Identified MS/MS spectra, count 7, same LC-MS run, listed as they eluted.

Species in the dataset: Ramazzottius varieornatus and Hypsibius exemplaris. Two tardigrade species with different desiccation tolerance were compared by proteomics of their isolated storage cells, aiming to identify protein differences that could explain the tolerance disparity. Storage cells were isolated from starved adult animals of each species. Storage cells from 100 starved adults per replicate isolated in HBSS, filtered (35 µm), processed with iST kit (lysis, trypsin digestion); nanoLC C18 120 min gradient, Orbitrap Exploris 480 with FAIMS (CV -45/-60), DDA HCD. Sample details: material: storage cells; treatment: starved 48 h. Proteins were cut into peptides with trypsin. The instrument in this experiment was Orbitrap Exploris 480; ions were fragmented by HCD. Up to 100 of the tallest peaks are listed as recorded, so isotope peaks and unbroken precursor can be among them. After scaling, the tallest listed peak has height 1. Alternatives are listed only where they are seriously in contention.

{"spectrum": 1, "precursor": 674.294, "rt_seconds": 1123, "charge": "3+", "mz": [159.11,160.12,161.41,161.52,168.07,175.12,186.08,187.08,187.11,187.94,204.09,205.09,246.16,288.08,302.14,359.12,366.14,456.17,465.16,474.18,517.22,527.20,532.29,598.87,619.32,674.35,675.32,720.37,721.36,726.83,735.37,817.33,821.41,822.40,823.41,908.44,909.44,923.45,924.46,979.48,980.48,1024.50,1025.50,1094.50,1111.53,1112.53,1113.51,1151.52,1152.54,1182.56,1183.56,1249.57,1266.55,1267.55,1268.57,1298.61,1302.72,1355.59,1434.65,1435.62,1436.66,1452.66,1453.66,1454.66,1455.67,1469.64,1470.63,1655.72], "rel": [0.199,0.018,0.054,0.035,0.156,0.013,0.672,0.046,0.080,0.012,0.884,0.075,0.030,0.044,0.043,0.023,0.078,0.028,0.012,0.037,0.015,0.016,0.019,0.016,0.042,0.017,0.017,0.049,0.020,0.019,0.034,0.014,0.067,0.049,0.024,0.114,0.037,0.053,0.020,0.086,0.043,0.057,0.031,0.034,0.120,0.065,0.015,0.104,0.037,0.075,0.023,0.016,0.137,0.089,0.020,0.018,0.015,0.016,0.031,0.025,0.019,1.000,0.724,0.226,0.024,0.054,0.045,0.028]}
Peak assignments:
175.12  y1
246.16  y2
532.29  y5
619.32  y6
720.37  y7
821.41  y8
908.44  y9
979.48  y10
1094.50  y11
1151.52  y12
1266.55  y13
187.11  b2
302.14  b3
474.18  b5
456.17  b5-H2O
527.20  b6-H2O
159.11  a2
168.07  HexNAc-2H2O oxonium
186.08  HexNAc-H2O oxonium
204.09  HexNAc oxonium
366.14  HexHexNAc oxonium
726.83  Y0²⁺
1452.66  Y0
1655.72  Y1
288.08  internal-DGD
359.12  internal-DGDA
160.12  a2+i
187.08  HexNAc-H2O oxonium+i
205.09  HexNAc oxonium+i
909.44  y9+i
980.48  y10+i
1267.55  y13+i
1453.66  Y0+i
1454.66  Y0+2i
1455.67  Y0+3i
Possible identities:
1. SVDGDASTTSGQTAR plus O-linked sugar of composition HexNAc2Hex1 (+568.212 Da), site not determined, fairly high, 90%

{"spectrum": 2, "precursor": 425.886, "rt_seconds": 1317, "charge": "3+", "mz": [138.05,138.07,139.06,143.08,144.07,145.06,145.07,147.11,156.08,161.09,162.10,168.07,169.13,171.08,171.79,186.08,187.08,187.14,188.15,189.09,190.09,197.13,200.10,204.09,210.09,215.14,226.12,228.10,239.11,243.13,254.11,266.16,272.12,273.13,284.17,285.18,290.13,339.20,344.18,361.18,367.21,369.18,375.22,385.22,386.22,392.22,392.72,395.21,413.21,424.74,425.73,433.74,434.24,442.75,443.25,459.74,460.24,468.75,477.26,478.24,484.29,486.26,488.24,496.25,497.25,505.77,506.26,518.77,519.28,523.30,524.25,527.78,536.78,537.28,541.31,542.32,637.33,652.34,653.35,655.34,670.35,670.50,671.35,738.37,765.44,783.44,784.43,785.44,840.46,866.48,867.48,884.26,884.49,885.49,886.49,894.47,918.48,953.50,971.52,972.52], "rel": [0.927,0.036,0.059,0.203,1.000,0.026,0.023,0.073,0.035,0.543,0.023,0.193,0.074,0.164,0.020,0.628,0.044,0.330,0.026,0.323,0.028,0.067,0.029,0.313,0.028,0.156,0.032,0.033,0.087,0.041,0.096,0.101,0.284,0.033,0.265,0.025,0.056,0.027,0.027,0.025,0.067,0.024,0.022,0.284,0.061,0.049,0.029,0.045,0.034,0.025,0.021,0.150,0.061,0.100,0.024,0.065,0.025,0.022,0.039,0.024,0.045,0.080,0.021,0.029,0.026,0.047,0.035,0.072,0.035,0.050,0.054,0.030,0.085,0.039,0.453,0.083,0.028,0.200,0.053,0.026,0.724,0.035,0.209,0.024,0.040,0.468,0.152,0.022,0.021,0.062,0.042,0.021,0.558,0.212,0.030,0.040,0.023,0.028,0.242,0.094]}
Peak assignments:
147.11  y1
284.17  y2
385.22  y3
484.29  y4
541.31  y5
670.35  y6
783.44  y7
392.22  y7²⁺
884.49  y8
442.75  y8²⁺
971.52  y9
486.26  y9²⁺
189.09  b2
290.13  b3
266.16  y2-H2O
367.21  y3-H2O
523.30  y5-H2O
652.34  y6-H2O
866.48  y8-H2O
433.74  y8-H2O²⁺
953.50  y9-H2O
477.26  y9-H2O²⁺
171.08  b2-H2O
272.12  b3-H2O
161.09  a2
138.05  HexNAc fragment oxonium
144.07  HexNAc fragment oxonium
168.07  HexNAc-2H2O oxonium
186.08  HexNAc-H2O oxonium
204.09  HexNAc oxonium
536.78  Y0²⁺
187.14  internal-TL-CO
197.13  internal-TL-H2O
215.14  internal-TL
239.11  internal-TH
243.13  internal-LE
395.21  internal-GVTH
139.06  HexNAc fragment oxonium+i
145.07  HexNAc fragment oxonium+i
162.10  a2+i
187.08  HexNAc-H2O oxonium+i
188.15  internal-TL-CO+i
190.09  b2+i
273.13  b3-H2O+i
285.18  y2+i
386.22  y3+i
392.72  y7²⁺+i
434.24  y8-H2O²⁺+i
443.25  y8²⁺+i
537.28  Y0²⁺+i
653.35  y6-H2O+i
671.35  y6+i
784.43  y7+i
785.44  y7+2i
867.48  y8-H2O+i
885.49  y8+i
886.49  y8+2i
972.52  y9+i
Possible identities:
1. TSTLEGVTHK with O-linked sugar of composition HexNAc1 (+203.079 Da); the site is not settled, fairly high, 90%

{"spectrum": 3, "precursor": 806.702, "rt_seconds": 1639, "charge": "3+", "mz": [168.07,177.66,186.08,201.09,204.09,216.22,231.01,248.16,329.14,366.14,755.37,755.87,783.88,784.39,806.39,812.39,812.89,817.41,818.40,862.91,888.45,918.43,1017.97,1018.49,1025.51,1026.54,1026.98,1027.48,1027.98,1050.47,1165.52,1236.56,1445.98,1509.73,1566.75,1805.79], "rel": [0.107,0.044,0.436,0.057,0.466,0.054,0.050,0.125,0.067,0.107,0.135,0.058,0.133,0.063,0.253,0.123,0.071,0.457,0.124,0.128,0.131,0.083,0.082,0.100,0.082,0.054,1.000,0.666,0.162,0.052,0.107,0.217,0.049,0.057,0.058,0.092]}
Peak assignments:
248.16  y2
817.41  y8
888.45  y9
1025.51  y10
1509.73  y16
755.37  y16²⁺
1566.75  y17
783.88  y17²⁺
812.39  y18²⁺
862.91  y19²⁺
201.09  b2
329.14  b3
1165.52  b13
1236.56  b14
1805.79  b20
918.43  y20-NH3²⁺
168.07  HexNAc-2H2O oxonium
186.08  HexNAc-H2O oxonium
204.09  HexNAc oxonium
366.14  HexHexNAc oxonium
1026.98  Y0²⁺
755.87  y16²⁺+i
812.89  y18²⁺+i
818.40  y8+i
1027.48  Y0²⁺+i
1027.98  Y0²⁺+2i
Possible identities:
1. AEQTGGPGGSSVHAPGATQDTK, carrying O-linked sugar of composition HexNAc1Hex1 (+365.132 Da) at an undetermined site, fairly high, 90%

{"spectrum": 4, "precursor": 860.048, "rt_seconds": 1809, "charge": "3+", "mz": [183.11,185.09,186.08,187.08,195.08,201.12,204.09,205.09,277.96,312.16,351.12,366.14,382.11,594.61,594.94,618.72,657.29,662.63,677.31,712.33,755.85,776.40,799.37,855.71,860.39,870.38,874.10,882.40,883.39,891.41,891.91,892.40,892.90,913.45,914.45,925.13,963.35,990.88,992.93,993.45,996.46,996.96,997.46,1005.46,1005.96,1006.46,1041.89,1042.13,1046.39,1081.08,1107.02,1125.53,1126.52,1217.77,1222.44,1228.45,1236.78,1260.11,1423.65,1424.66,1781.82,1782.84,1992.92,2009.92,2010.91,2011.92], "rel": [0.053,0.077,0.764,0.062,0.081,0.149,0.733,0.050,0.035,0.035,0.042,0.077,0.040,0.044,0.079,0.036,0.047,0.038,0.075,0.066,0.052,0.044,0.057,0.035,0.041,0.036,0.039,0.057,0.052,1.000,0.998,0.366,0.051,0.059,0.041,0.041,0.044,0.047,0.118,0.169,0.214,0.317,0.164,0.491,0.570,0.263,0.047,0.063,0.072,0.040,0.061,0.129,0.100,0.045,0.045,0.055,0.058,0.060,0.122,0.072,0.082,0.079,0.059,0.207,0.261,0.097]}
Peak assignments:
677.31  y6
776.40  y7
913.45  y8
1125.53  y10
1423.65  y13
712.33  y13²⁺
755.85  y14²⁺
799.37  y15²⁺
1781.82  y17
891.41  y17²⁺
594.61  y17³⁺
882.40  y17-H2O²⁺
201.12  a2
186.08  HexNAc-H2O oxonium
204.09  HexNAc oxonium
366.14  HexHexNAc oxonium
1005.46  Y0²⁺
1107.02  Y1²⁺
2009.92  Y0
185.09  internal-PS
187.08  HexNAc-H2O oxonium+i
205.09  HexNAc oxonium+i
594.94  y17³⁺+i
891.91  y17²⁺+i
914.45  y8+i
1005.96  Y0²⁺+i
1006.46  Y0²⁺+2i
1424.66  y13+i
1782.84  y17+i
2010.91  Y0+i
2011.92  Y0+2i
Possible identities:
1. EVPSSSPSNPDHVTSNAER and O-linked sugar of composition HexNAc2Hex1 (+568.212 Da), position not fixed by the fragments, fairly high, 90%

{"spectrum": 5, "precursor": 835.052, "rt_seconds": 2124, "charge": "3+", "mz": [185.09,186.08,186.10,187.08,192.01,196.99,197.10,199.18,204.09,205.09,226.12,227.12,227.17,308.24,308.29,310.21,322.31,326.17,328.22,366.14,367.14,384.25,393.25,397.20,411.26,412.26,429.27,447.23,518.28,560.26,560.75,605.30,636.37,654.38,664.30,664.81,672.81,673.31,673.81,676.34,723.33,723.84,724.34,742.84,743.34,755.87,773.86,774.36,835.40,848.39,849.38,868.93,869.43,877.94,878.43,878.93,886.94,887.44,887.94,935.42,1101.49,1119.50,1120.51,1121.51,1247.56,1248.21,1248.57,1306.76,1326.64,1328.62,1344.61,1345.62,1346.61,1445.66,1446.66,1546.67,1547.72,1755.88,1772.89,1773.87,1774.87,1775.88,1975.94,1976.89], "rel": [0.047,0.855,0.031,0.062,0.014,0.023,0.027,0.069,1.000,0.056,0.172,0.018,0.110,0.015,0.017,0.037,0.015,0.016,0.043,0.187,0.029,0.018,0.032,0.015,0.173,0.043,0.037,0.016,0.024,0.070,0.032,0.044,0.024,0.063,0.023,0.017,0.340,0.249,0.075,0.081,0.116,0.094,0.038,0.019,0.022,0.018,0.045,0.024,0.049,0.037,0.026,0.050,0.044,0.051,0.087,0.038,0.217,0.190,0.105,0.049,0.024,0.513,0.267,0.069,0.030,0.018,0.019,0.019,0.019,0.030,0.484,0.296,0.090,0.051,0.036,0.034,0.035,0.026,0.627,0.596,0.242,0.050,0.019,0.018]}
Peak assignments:
447.23  y4
605.30  y6
676.34  y7
848.39  y9
935.42  y10
1119.50  y12
560.26  y12²⁺
1247.56  y13
1344.61  y14
672.81  y14²⁺
1445.66  y15
723.33  y15²⁺
773.86  y16²⁺
227.17  b2
328.22  b3
429.27  b4
654.38  b6
1326.64  b14
1101.49  y12-H2O
664.30  y14-NH3²⁺
310.21  b3-H2O
411.26  b4-H2O
636.37  b6-H2O
199.18  a2
186.08  HexNAc-H2O oxonium
204.09  HexNAc oxonium
366.14  HexHexNAc oxonium
886.94  Y0²⁺
1772.89  Y0
1975.94  Y1
185.09  internal-PS
226.12  internal-PQ
187.08  HexNAc-H2O oxonium+i
205.09  HexNAc oxonium+i
227.12  internal-PQ+i
367.14  HexHexNAc oxonium+i
412.26  b4-H2O+i
560.75  y12²⁺+i
673.31  y14²⁺+i
673.81  y14²⁺+2i
774.36  y16²⁺+i
849.38  y9+i
887.44  Y0²⁺+i
887.94  Y0²⁺+2i
1120.51  y12+i
1121.51  y12+2i
1248.57  y13+i
1345.62  y14+i
1446.66  y15+i
Possible identities:
1. ILTTPQPSSGDASANTGR, carrying O-linked sugar of composition HexNAc2Hex2 (+730.264 Da) at an undetermined site, fairly high, 90%

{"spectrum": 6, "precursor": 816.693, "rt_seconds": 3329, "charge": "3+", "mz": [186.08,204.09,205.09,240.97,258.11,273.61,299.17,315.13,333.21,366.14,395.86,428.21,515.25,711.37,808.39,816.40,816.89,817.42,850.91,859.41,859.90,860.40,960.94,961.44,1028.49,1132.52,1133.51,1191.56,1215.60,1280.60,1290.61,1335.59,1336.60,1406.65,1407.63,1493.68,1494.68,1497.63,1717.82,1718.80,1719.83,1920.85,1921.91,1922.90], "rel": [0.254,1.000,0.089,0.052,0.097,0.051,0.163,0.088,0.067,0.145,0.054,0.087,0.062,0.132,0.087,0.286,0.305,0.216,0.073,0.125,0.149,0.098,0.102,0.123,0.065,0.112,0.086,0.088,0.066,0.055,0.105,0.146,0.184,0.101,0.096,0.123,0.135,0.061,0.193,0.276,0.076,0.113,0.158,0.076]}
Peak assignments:
333.21  y3
711.37  y7
1132.52  y11
1290.61  y13
299.17  b3
428.21  b4
515.25  b5
808.39  y8-NH3
186.08  HexNAc-H2O oxonium
204.09  HexNAc oxonium
366.14  HexHexNAc oxonium
859.41  Y0²⁺
960.94  Y1²⁺
1717.82  Y0
258.11  internal-QE
315.13  internal-GQE
205.09  HexNAc oxonium+i
961.44  Y1²⁺+i
Possible identities:
1. LGQESAGSYN(HexNAc2Hex2)GSSFSVK, fairly high, 90%

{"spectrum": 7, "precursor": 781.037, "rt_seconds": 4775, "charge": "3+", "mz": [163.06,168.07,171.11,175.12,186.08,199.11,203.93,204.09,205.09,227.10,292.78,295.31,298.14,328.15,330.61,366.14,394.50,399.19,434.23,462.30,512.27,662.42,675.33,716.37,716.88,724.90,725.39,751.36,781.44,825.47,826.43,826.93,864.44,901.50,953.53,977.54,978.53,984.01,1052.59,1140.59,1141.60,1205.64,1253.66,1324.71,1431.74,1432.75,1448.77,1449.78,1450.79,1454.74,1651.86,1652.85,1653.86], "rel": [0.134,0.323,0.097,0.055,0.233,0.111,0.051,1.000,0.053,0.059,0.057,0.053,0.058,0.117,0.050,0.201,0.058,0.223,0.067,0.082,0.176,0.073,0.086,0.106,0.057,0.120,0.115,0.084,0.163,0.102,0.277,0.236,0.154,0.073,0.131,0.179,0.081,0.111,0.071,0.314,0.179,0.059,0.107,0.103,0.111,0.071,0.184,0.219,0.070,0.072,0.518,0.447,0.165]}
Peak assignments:
175.12  y1
434.23  y4
199.11  b2
328.15  b3
399.19  b4
512.27  b5
675.33  b6
901.50  b8
171.11  a2
168.07  HexNAc-2H2O oxonium
186.08  HexNAc-H2O oxonium
204.09  HexNAc oxonium
366.14  HexHexNAc oxonium
724.90  Y0²⁺
826.43  Y1²⁺
1448.77  Y0
1651.86  Y1
227.10  internal-PE
298.14  internal-PEA
205.09  HexNAc oxonium+i
725.39  Y0²⁺+i
826.93  Y1²⁺+i
1449.78  Y0+i
1450.79  Y0+2i
Possible identities:
1. TPEALYLLN(HexNAc2Hex3)STAR, fairly high, 90%